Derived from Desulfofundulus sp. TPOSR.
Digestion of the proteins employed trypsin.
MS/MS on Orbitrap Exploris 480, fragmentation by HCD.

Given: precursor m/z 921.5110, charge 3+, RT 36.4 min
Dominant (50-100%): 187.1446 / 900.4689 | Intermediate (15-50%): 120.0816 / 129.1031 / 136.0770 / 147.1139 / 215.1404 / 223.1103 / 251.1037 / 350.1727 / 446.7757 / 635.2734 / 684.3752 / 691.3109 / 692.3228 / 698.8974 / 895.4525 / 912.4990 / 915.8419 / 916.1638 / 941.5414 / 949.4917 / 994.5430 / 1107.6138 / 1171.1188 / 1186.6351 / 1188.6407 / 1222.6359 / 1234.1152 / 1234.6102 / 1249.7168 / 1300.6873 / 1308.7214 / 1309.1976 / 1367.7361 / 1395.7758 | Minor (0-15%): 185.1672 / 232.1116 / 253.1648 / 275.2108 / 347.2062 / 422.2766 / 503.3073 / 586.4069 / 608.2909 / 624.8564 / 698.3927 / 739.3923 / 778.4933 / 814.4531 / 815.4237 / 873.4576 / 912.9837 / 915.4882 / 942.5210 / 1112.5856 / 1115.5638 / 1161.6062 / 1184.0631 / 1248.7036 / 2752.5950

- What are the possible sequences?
  LRPALNINLENFPYLVSDRDFKK
Probability: 99%

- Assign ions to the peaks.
  y(1)-H2O (129.1031), y(11) (1367.7361), y(11)^2 (684.3752), imm. F (120.0816), prec-NH3^3 (915.8419), b(11) isotope (1249.7168), b(20)^2 (1171.1188), y(1) (147.1139), b(12)^2 isotope (698.8974), y(8) (994.5430), y(7) (895.4525), b(8)^2 (446.7757), b(12) (1395.7758), b(22)^2 (1308.7214), y(9) (1107.6138), imm. Y (136.0770), b(11) (1248.7036), b(12)^2 (698.3927), b(7) (778.4933), y(3) (422.2766), prec-H2O^3 (915.4882), b(9)^2 (503.3073), b(11)^2 (624.8564), b(2)-NH3 (253.1648), y(2) (275.2108), y(5)^2 (347.2062)

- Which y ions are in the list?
  y1, y2, y3, y5, y7, y8, y9 and y11.

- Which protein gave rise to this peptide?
  Iron-only hydrogenase maturation protein HydG (SAMN02745219_01259, A0A1M6ENG3, Desulfofundulus thermosubterraneus), residues 273 to 295.